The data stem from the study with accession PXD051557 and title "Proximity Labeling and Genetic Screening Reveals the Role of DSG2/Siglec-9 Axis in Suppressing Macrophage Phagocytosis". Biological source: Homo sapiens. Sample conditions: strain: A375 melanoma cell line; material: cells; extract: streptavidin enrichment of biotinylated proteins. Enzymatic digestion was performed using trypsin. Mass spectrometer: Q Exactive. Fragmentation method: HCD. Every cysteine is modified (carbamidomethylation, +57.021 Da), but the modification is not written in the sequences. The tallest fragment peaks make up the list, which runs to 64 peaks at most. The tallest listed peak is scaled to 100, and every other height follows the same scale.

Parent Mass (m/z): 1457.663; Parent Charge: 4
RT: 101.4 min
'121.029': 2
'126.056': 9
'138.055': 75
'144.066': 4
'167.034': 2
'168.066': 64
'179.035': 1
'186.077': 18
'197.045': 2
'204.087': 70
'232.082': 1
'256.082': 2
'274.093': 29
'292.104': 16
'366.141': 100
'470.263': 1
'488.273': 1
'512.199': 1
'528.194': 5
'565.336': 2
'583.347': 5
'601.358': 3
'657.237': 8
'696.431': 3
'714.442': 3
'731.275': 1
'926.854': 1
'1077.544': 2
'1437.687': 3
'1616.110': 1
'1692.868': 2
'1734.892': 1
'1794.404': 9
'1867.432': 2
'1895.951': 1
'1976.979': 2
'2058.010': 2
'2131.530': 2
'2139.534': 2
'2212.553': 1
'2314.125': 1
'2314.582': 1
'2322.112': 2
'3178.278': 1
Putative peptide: no confident match